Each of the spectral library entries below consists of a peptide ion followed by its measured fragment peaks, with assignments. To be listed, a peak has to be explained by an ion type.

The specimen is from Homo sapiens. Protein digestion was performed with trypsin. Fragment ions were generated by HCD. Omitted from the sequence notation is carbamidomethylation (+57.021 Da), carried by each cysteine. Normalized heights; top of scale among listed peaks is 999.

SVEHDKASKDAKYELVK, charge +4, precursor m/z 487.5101
102.056	64	imm. E
110.072	94	imm. H
129.102	474	y1-H2O
130.087	167	y1-NH3
136.076	188	imm. Y
147.113	259	y1
159.113	999	a2
187.108	222	b2
200.140	38	int(KA)
215.139	37	int(EL-CO)
243.134	28	int(EL)
246.181	61	y2
249.098	77	int(EH-H2O)
253.093	30	int(HD)
267.109	70	int(EH)
293.112	35	int(YE)
359.265	55	y3
364.125	39	int(EHD-H2O)
382.136	32	int(EHD)
390.243	31	y6++
406.198	41	int(YEL)
425.756	275	y7++
465.752	49	y16++++
483.010	36	precursor-H2O++++
483.266	103	y8++
491.753	36	b9++
510.228	26	int(EHDK)
540.259	78	b10-H2O++
544.631	141	y14+++
544.965	160	y14+++ 13C
549.265	144	b10++
568.230	31	b5
587.645	360	y15+++
620.667	88	y16+++
626.344	53	y11++
648.833	37	b12++
651.373	215	y5
690.407	38	y12++
690.905	40	y12++ 13C
747.914	102	y13++
779.464	30	y6
794.880	24	b14++
816.440	36	y14++
850.509	39	y7
965.537	50	y8
Reliability: 99%

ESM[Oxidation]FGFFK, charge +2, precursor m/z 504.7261
120.081	416	imm. F
129.102	350	y1-H2O
130.086	288	y1-NH3
147.113	563	y1
177.102	20	int(FG-CO)
189.087	100	a2
199.071	83	b2-H2O
205.097	38	int(FG)
217.081	36	b2
235.075	32	int(SM[Oxidation])
267.117	34	int(M[Oxidation]F-CO)
276.169	96	y2-H2O
294.181	727	y2
295.109	28	int(M[Oxidation]F)
346.106	493	b3-H2O
352.165	177	int(FGF)
364.119	28	b3
364.691	332	y6-CH4SO++
396.689	66	y6++
408.206	72	y7-CH4SO++
440.206	23	y7++
441.250	233	y3
493.177	151	b4-H2O
498.270	964	y4
550.196	282	b5-H2O
645.338	999	y5
728.374	101	y6-CH4SO
792.370	151	y6
815.407	29	y7-CH4SO
Reliability: 99%

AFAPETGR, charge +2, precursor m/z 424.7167
102.055	37	imm. E
112.087	26	imm. R-NH3
120.081	616	imm. F
141.102	52	int(AP-CO)
158.093	35	y1-NH3
159.076	11	int(TG)
169.097	33	int(AP)
175.119	178	y1
191.118	817	a2
199.107	48	int(PE-CO)
215.114	10	y2-NH3
219.113	677	b2
227.102	71	int(PE)
232.140	25	y2
271.140	35	y5-H2O++
280.145	626	y5++
290.149	56	b3
315.665	45	y6++
316.162	36	y3-NH3
333.188	225	y3
369.189	10	b4-H2O
444.220	16	y4-H2O
462.230	214	y4
542.258	39	y5-NH3
559.283	999	y5
612.304	14	y6-H2O
613.295	34	y6-NH3
630.320	531	y6
777.391	10	y7
Reliability: 99%